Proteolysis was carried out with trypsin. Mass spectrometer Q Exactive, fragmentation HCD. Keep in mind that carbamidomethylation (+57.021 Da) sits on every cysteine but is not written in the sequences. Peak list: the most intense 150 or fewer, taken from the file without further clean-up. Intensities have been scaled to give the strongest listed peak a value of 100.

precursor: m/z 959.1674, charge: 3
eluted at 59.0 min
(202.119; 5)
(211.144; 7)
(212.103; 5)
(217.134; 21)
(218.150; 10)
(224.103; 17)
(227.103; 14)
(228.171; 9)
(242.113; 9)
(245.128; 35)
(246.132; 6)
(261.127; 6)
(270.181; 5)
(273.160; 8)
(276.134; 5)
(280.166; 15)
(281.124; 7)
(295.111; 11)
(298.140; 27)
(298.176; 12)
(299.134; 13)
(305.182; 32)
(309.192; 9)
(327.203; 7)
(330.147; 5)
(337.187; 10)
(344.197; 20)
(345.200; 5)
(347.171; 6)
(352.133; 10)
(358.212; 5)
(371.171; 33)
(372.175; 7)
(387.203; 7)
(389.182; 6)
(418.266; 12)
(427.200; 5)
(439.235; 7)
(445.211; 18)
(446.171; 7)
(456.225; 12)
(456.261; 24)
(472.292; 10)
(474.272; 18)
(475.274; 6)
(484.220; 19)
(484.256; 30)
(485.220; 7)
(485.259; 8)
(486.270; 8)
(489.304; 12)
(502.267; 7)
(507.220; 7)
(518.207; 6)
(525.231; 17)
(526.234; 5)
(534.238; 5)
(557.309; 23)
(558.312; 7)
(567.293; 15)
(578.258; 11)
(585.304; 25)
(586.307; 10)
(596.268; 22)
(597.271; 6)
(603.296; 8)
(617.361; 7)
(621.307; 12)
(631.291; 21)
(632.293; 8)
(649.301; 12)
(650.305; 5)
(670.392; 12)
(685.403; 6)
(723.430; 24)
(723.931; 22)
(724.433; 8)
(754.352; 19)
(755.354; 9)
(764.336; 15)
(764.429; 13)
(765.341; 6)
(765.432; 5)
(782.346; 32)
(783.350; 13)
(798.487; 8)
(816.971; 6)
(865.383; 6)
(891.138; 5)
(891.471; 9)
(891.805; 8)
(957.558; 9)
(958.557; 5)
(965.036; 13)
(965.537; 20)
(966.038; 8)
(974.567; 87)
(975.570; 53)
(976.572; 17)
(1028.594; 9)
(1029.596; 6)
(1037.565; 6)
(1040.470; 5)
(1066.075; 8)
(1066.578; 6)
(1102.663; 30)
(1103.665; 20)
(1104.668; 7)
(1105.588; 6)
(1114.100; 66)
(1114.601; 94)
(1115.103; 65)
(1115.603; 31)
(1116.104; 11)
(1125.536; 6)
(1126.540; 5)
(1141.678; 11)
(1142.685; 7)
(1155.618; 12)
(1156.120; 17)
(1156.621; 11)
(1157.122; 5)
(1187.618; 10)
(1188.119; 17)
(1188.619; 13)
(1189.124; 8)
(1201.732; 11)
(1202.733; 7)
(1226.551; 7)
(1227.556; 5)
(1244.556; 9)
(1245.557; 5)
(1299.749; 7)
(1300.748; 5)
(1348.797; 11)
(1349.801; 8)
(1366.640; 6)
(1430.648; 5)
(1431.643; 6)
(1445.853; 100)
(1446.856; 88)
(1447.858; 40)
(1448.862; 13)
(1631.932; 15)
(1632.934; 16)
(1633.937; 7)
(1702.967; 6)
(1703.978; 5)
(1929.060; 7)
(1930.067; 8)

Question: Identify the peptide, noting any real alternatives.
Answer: FGPSIM[Oxidation]PGGSPEAWPFVKPIFQAISAK (prob. 98%)

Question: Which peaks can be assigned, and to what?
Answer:
internal PI	211.144
internal PGG	212.103
internal PF-CO	217.134
y2+	218.150
internal GPS-H2O	224.103
internal PE	227.103
internal VK	228.171
internal GPS	242.113
internal PF	245.128
internal PF isotope	246.132
internal IM[Oxidation]	261.127
internal FQ	276.134
internal PSI-H2O	280.166
internal PEA	298.140
internal PSI	298.176
internal PGGS	299.134
y3+	305.182
internal PFV	344.197
internal PFV isotope	345.200
internal FQA	347.171
internal PIF	358.212
b4-H2O+	371.171
b4-H2O+ isotope	372.175
b4+	389.182
y4+	418.266
internal PSIM[Oxidation]	445.211
internal PFVK	472.292
a5+	474.272
a5+ isotope	475.274
internal PEAW	484.220
b5-H2O+	484.256
internal PEAW isotope	485.220
b5-H2O+ isotope	485.259
internal PIFQ	486.270
y5+	489.304
b5+	502.267
internal PGGSPE	525.231
internal PGGSPE isotope	526.234
internal PIFQA	557.309
internal PIFQA isotope	558.312
b6-CH4SO+	585.304
b6-CH4SO+ isotope	586.307
y6+	617.361
a6+	621.307
b6-H2O+	631.291
b6-H2O+ isotope	632.293
b6+	649.301
b6+ isotope	650.305
internal PIFQAI	670.392
y13++	723.430
y13++ isotope	723.931
y13++ 2nd isotope	724.433
y7+	764.429
y7+ isotope	765.432
y25+++	891.138
y25+++ isotope	891.471
y25+++ 2nd isotope	891.805
y17++	965.036
y17++ isotope	965.537
y17++ 2nd isotope	966.038
y9+	974.567
y9+ isotope	975.570
y9+ 2nd isotope	976.572
y10+	1102.663
y10+ isotope	1103.665
y10+ 2nd isotope	1104.668
y21++	1114.100
y21++ isotope	1114.601
y21++ 2nd isotope	1115.103
y21++ 3rd isotope	1115.603
y22-CH4SO++	1155.618
y22-CH4SO++ isotope	1156.120
y22-CH4SO++ 2nd isotope	1156.621
y22-CH4SO++ 3rd isotope	1157.122
y22++	1187.618
y22++ isotope	1188.119
y22++ 2nd isotope	1188.619
y22++ 3rd isotope	1189.124
y11+	1201.732
y11+ isotope	1202.733
b13-H2O+	1226.551
b13-H2O+ isotope	1227.556
b13+	1244.556
b13+ isotope	1245.557
y12+	1348.797
y12+ isotope	1349.801
b14-CH4SO+	1366.640
b14+	1430.648
b14+ isotope	1431.643
y13+	1445.853
y13+ isotope	1446.856
y13+ 2nd isotope	1447.858
y13+ 3rd isotope	1448.862
y14+	1631.932
y14+ isotope	1632.934
y14+ 2nd isotope	1633.937
y15+	1702.967
y15+ isotope	1703.978
y17+	1929.060
y17+ isotope	1930.067